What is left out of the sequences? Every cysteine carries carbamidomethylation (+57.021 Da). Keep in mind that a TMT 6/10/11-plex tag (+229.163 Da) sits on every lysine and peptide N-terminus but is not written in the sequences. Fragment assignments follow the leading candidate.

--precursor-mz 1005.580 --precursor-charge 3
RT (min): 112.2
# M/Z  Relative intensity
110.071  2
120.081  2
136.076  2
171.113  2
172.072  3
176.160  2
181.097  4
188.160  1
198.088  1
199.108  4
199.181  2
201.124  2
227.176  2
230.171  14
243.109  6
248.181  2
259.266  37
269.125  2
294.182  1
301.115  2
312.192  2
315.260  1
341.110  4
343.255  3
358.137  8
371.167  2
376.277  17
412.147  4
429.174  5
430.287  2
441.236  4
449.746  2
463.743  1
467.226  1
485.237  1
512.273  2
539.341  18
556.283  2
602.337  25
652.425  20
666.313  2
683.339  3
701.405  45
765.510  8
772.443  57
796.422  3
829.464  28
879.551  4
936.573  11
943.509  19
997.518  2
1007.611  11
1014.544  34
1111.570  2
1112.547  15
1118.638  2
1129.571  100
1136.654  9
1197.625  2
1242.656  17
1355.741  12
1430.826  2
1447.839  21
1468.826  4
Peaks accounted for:
mz,ion
136.08,immonium Y
171.11,VA internal
172.07,GN internal
181.10,PT-H2O internal
199.11,PT internal
199.18,IL-CO internal
227.18,IL internal
230.17,tag ion
243.11,AGN internal
294.18,PTI-H2O internal
301.12,NAD internal
312.19,PTI internal
315.26,a1
343.26,b1
358.14,GNAD internal
376.28,y1
430.29,b2
441.24,PTIE internal
512.27,PTIEA internal
539.34,y2
602.34,b4
652.43,y3
701.41,b5
765.51,y4
772.44,b6
829.46,b7
879.55,y5
936.57,y6
943.51,b8
997.52,b9-NH3
1007.61,y7
1014.54,b9
1111.57,b10-H2O
1112.55,b10-NH3
1118.64,y8-H2O
1129.57,b10
1136.65,y8
1242.66,b11
1355.74,b12
1430.83,y11-NH3
1447.84,y11
1468.83,b13
Interpretation: ISGDVAGNADILLVPTIEAGNILYK, 99%
Modified residues: only the fixed ones | Elemental formula: C131[13C]8H230N30[15N]2O41 | Intensity explained: 87% | Order not fixed by the main ion series: G3-D4, P15-I17

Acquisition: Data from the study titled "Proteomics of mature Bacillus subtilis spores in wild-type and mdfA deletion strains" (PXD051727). The sample comes from Bacillus subtilis PY79. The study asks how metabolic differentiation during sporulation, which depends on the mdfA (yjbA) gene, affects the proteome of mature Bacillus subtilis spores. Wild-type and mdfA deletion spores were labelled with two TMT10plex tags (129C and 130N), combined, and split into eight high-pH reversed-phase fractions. enzyme=trypsin. The mass spectrometer was Orbitrap Fusion.